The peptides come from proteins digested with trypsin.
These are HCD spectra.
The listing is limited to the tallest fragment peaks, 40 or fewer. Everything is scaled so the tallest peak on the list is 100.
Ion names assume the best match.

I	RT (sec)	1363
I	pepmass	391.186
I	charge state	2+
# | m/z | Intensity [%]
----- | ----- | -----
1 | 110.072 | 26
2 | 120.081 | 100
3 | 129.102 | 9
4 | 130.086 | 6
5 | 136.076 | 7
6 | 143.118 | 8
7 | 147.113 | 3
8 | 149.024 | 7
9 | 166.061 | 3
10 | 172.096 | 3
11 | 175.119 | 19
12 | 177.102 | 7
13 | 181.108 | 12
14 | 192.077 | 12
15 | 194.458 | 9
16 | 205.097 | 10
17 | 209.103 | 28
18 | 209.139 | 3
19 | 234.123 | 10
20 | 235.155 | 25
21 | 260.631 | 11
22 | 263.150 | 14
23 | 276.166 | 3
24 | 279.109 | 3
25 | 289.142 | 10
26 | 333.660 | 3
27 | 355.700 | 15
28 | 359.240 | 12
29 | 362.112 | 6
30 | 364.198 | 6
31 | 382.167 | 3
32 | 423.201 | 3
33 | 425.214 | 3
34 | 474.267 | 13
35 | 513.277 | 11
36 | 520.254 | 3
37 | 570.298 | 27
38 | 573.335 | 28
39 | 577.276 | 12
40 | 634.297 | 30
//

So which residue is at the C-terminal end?
Arginine, i.e. R.

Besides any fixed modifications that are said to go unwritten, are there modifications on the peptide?
Yes (oxidation on M5).

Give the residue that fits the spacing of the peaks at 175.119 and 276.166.
Peak-to-peak difference 101.047; matches threonine (T), residue mass 101.048.

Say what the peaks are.
175.119 y(1) +R, 276.166 y(2) +T, 423.201 y(3) +M[+15.9949], 520.254 y(4) +P, 260.631 y(4)++, 577.276 y(5) +G, 289.142 y(5)++, 634.297 y(6) +G, 205.097 b(2) +FG, 513.277 y(5)-CH4SO, 570.298 y(6)-CH4SO, 177.102 a(2), 234.123 a(3), 120.081 F immonium

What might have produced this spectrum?
FGGPM[+15.9949]TR [0.99]

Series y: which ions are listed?
y1, y2, y3, y4, y5 and y6.

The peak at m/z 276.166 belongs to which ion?
m/z 276.166 represents y(2), namely the last 2 residues (TR), charge 1+.